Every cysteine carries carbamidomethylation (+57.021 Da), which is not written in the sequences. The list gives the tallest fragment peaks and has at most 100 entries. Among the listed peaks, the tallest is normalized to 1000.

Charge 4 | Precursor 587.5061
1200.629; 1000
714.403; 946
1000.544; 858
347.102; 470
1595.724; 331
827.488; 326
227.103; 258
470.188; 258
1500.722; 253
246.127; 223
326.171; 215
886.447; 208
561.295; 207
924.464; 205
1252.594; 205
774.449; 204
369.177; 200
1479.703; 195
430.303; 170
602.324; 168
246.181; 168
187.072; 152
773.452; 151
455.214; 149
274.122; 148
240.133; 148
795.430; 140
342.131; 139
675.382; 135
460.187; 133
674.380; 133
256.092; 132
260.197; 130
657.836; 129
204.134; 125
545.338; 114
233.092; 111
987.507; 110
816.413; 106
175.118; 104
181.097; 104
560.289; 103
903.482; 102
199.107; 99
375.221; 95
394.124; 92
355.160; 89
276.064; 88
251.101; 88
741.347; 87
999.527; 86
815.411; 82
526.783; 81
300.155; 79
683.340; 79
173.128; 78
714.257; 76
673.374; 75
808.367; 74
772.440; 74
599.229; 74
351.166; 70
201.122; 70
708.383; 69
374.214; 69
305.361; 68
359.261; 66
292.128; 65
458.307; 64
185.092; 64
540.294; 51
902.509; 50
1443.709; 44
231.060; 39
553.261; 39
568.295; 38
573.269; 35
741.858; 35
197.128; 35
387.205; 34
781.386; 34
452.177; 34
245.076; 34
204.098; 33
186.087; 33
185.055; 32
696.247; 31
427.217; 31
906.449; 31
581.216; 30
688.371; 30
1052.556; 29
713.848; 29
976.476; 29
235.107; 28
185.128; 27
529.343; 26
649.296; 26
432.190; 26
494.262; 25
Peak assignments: 246.181 y2 | 359.261 y3 | 430.303 y4 | 545.338 y5 | 708.383 y6 | 795.430 y7 | 924.464 y8 | 1052.556 y9 | 526.783 y9 2+ | 657.836 y11 2+ | 1443.709 y12 | 1500.722 y13 | 808.367 y14 2+ | 906.449 y8-H2O | 713.848 y12-NH3 2+ | 741.858 y13-H2O 2+ | 240.133 b2-H2O | 355.160 b3-H2O | 470.188 b4-H2O | 599.229 b5-H2O | 714.257 b6-H2O
Suggested sequence: EKDDEDDGEDFKESYDALVK
Probability correct: 0.99
PTMs: none | Theoretical neutral mass: 2346.0023 Da | Share of listed intensity explained: 18% | Cleavages seen: 12 of 19 | Protein's organism: Verticillium dahliae | Order not fixed by the main ion series: E1-D6, D10-F11, V19-K20

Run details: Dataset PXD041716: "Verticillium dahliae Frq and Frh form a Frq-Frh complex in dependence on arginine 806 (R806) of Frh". The sample was prepared from Verticillium dahliae JR2. The study tests whether the clock proteins Frq and Frh of the plant pathogenic fungus Verticillium dahliae form a complex, and whether this depends on arginine 806 of Frh. GFP pull-downs from strains expressing Frh-GFP or Frh(R806H)-GFP were compared with a wild-type control carrying free GFP, in three biological replicates. Recorded for this sample: strain: JR2; material: mycelium; medium: simulated xylem medium; time: 2 days; extract: GFP pull-down eluate. Digestion of the proteins employed trypsin. The instrument in this experiment was Q Exactive HF. These are deconvoluted peaks, so an ion of higher charge, the precursor included, can appear at its 1+ m/z.